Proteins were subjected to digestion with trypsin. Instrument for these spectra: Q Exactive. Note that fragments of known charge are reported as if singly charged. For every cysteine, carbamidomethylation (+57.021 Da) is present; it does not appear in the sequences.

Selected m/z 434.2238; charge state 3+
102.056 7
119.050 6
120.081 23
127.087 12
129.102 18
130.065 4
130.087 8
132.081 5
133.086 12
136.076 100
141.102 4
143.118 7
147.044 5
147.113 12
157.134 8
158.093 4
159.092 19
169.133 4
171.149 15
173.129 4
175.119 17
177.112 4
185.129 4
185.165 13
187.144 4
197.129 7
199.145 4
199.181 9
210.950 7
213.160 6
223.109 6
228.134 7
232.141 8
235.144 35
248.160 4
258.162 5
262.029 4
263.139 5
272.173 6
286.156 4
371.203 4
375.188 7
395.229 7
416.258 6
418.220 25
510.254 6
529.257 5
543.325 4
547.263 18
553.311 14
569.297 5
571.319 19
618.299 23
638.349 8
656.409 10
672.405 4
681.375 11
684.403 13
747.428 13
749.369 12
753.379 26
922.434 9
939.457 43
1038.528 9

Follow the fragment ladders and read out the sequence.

Converting the precursor at m/z 434.2238 (3+) to neutral mass gives 1299.650 Da.

Take water plus a proton (19.018) as the start and read the y series from the C-terminus:
y1 147.113: +128.095 = K
y2 248.160: +101.047 = T
y3 395.229: +147.069 = F
y4 510.254: +115.025 = D
y5 638.349: +128.095 = K
y6 753.379: +115.030 = D
y7 939.457: +186.078 = W
y8 1038.528: +99.071 = V
The whole peptide (MH+) lies 262.13 above the last y ion, matching perhaps V + Y (order unknown)

Partial sequence: [262.13 Da]VWDKDFTK.

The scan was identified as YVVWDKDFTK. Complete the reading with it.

262.13: YV, 262.132 by calculation
Peptide mass: 1299.650 Da (calculated).

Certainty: secure, 99%
Fragment matches: 120.08: Imm-F, 129.10: y1-H2O, 130.09: y1-NH3, 136.08: Imm-Y, 147.11: y1, 159.09: Imm-W, 171.15: internal VV-CO, 199.15: internal VV, 235.14: a2, 248.16: y2, 258.16: internal VW-CO, 263.14: b2, 286.16: internal VW, 395.23: y3, 510.25: y4, 569.30: y9++, 638.35: y5, 753.38: y6, 922.43: y7-NH3, 939.46: y7, 1038.53: y8